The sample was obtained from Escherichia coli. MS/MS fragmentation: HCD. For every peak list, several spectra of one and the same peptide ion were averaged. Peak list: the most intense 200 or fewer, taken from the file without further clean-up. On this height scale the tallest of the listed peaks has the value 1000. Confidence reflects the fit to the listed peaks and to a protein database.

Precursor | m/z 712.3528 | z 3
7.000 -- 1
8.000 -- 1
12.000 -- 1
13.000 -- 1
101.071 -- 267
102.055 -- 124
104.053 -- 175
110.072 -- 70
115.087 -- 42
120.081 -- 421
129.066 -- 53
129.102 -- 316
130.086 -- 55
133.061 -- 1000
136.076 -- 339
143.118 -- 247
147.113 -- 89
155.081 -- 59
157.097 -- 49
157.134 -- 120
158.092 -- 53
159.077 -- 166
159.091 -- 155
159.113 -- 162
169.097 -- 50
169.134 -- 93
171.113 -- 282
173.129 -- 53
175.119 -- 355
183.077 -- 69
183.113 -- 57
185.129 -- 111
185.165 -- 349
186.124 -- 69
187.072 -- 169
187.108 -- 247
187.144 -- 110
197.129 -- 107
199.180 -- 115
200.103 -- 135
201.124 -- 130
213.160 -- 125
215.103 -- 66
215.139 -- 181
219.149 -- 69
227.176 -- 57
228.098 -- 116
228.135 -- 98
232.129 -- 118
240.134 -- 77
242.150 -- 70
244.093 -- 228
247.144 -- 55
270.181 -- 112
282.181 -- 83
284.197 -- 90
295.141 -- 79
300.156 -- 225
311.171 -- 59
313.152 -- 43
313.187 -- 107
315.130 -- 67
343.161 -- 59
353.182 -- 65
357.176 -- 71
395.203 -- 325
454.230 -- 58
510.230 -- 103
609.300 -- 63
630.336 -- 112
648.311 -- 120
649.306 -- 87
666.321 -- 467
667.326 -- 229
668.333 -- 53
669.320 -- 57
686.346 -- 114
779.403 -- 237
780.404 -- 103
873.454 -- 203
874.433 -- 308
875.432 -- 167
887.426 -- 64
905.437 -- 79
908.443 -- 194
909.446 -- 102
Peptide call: LAQM[Oxidation]EVNPGGTLELGVDYGR - high, 90%
Elemental formula: C91H147N25O32S
Calculated mass: 2134.0365 Da
Cleavages seen: 9 of 19
Fragment ions:
- Q immonium, 101.071
- E immonium, 102.055
- M immonium, 104.053
- Y immonium, 136.076
- a2+, 157.134
- y1-NH3+, 158.092
- y1+, 175.119
- b2+, 185.129
- internal-LGV, 270.181
- internal-ELG, 300.156
- internal-VNP, 311.171
- internal-PGGT, 313.152
- b3+, 313.187
- internal-EVN, 343.161
- y3+, 395.203
- y4+, 510.230
- y5+, 609.300
- y6-H2O+, 648.311
- y6-H2O+ isotope, 649.306
- y6+, 666.321
- y6+ isotope, 667.326
- y6+ 2nd isotope, 668.333
- y7+, 779.403
- y7+ isotope, 780.404
- y8+, 908.443
- y8+ isotope, 909.446